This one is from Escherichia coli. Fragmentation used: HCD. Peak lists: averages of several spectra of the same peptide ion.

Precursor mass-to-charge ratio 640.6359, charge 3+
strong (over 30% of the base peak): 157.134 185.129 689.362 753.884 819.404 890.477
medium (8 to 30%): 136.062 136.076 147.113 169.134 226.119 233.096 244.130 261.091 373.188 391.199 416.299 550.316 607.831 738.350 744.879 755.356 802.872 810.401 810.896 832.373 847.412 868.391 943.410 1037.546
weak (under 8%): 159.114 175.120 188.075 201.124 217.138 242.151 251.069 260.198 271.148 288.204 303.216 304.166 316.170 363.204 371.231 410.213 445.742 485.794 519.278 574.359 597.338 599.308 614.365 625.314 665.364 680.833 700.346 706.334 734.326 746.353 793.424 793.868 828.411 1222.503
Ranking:
1. ALMEYDESLRS[Phospho]ELRK, probability 0.65
2. ALMEYDES[Phospho]LRSELRK, probability 0.35
Organism: Escherichia coli
Peaks accounted for (best match): 147.113 -> y1; 303.216 -> y2; 416.299 -> y3; 599.308 -> y9(2+); 738.350 -> y11(2+); 802.872 -> y12(2+); 868.391 -> y13(2+); 185.129 -> b2; 316.170 -> b3; 614.365 -> y5-H3PO4; 485.794 -> y8-H3PO4(2+); 550.316 -> y9-H3PO4(2+); 607.831 -> y10-H3PO4(2+); 689.362 -> y11-H3PO4(2+); 753.884 -> y12-H3PO4(2+); 793.868 -> y12-H2O(2+); 819.404 -> y13-H3PO4(2+); 157.134 -> a2; 201.124 -> int(SL); 233.096 -> int(ME-CO); 261.091 -> int(ME); 136.076 -> immonium Y